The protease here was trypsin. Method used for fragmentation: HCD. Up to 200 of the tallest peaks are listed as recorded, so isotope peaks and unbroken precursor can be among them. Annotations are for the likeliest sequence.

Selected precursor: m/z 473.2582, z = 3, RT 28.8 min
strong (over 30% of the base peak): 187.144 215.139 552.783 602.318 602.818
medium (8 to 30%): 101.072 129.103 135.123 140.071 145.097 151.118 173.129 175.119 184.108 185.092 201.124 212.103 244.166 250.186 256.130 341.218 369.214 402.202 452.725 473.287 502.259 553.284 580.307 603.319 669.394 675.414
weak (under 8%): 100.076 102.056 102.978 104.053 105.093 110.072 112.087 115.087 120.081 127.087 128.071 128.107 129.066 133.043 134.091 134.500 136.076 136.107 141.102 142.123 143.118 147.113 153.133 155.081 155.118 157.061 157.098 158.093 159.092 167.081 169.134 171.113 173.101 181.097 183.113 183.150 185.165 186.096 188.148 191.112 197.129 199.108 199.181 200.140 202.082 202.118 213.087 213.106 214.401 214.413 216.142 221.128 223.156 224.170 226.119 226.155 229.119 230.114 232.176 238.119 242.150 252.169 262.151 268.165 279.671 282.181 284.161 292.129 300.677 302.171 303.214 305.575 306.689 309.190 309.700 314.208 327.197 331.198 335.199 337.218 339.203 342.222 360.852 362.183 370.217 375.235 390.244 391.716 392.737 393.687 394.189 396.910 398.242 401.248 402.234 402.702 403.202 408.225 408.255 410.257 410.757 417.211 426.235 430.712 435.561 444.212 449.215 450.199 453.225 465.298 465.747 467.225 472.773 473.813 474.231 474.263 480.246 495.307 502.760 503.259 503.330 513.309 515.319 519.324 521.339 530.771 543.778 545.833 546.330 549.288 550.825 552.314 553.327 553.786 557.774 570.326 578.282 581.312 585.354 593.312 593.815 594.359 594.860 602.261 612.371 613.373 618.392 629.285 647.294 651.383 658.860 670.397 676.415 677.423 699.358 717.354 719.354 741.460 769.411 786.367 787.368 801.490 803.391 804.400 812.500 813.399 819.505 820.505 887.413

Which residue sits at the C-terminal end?
R (arginine).

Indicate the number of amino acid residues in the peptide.
Residues: 13.

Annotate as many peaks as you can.
175.119 = y1; 578.282 = y5; 803.391 = y7; 402.202 = y7^2; 452.725 = y8^2; 502.259 = y9^2; 552.783 = y10^2; 602.318 = y11^2; 658.860 = y12^2; 215.139 = b2; 314.208 = b3; 158.093 = y1-NH3; 786.367 = y7-NH3; 393.687 = y7-NH3^2; 887.413 = y8-NH3; 444.212 = y8-NH3^2; 543.778 = y10-H2O^2; 593.312 = y11-H2O^2; 197.129 = b2-H2O; 187.144 = a2; 171.113 = internal TP-CO; 173.129 = internal VT-CO; 181.097 = internal TP-H2O; 183.113 = internal VT-H2O; 199.108 = internal TP; 201.124 = internal VT; 226.119 = internal PQ; 284.161 = internal TVT-H2O; 302.171 = internal TVT; 426.235 = internal VTPQ; 629.285 = internal PQGSCR; 101.072 = Q immonium; 112.087 = R-NH3 immonium; 188.148 = a2 13C; 216.142 = b2 13C; 394.189 = y7-NH3^2 13C; 402.702 = y7^2 13C; 403.202 = y7^2 13C2; 453.225 = y8^2 13C; 502.760 = y9^2 13C; 503.259 = y9^2 13C2; 553.284 = y10^2 13C; 553.786 = y10^2 13C2; 593.815 = y11-H2O^2 13C; 602.818 = y11^2 13C; 603.319 = y11^2 13C2; 787.368 = y7-NH3 13C; 804.400 = y7 13C

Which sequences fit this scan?
TLVTVTPQGSCRR - high, 99%

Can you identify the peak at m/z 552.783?
The peak at m/z 552.783 belongs to y10^2, i.e. the last 10 residues (TVTPQGSCRR), charge 2+.

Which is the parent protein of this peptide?
Cartilage intermediate layer protein 2 (Cilp2, D3Z7H8), residues 1014 to 1026.

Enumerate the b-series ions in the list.
b2 and b3.

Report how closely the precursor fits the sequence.
m/z calculated: 473.2575. Resulting error: +1.4 ppm.